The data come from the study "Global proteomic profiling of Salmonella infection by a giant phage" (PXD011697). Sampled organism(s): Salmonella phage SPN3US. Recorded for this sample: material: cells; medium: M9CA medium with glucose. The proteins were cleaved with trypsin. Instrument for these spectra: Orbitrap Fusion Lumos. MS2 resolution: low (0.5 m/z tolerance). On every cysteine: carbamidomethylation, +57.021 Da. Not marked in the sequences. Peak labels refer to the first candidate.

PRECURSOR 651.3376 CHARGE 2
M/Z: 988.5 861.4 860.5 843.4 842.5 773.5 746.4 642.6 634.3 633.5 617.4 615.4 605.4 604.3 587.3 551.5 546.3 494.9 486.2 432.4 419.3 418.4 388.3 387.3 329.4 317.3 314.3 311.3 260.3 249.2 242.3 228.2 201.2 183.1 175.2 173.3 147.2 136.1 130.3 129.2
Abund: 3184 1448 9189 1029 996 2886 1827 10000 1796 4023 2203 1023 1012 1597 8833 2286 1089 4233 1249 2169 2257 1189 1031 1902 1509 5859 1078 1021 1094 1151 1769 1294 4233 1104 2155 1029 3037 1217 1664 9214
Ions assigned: 129.2 y1-H2O; 147.2 y1; 173.3 a2; 183.1 b2-H2O; 201.2 b2; 242.3 y2-H2O; 260.3 y2; 314.3 b3; 317.3 y3; 432.4 y4; 494.9 y9++; 546.3 y5; 551.5 y10++; 617.4 y6; 642.6 parent-H2O++; 746.4 y7; 842.5 y8-H2O; 843.4 y8-NH3; 860.5 y8; 861.4 y8 iso1; 988.5 y9
ID: EAIKNEANN[+0.9840]GLK 98%
Modifications: deamidation on N9 | Molecular formula: C54H92N16O21 | Calculated mass: 1300.6623 Da | Error: -1.3 ppm | Share of listed intensity explained: 64% | Neutral mass: 1300.661 Da | Order not fixed by the main ion series: E1-A2